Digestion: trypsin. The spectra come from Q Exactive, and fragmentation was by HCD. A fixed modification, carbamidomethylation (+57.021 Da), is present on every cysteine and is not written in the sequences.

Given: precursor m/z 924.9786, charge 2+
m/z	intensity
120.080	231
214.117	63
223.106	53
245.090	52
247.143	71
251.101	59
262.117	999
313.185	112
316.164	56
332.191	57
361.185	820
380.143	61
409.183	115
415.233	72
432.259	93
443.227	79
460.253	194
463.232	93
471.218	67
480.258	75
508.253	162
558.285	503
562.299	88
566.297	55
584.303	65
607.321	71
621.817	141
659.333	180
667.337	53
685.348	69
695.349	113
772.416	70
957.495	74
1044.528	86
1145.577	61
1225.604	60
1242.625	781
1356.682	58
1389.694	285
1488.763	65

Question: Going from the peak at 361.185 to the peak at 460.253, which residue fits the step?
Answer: The gap equals 99.068 and corresponds to valine (V), which has a residue mass of 99.068.

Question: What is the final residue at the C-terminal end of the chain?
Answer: Lysine [K].

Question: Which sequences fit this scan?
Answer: FNVVFPTSGQITPENAK, firm, 99%

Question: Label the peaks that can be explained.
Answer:
332.19: y3
558.29: y5
659.33: y6
772.42: y7
957.50: y9
1044.53: y10
1145.58: y11
1242.63: y12
621.82: y12++
1389.69: y13
695.35: y13++
1488.76: y14
262.12: b2
361.19: b3
460.25: b4
607.32: b5
1225.60: y12-NH3
245.09: b2-NH3
443.23: b4-NH3
432.26: a4
214.12: int. NV
247.14: int. VF
313.19: int. NVV
471.22: int. PTSGQ
584.30: int. PTSGQI
120.08: imm(F)

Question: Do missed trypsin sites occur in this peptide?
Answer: Zero missed sites.

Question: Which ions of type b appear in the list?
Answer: b2, b3, b4 and b5.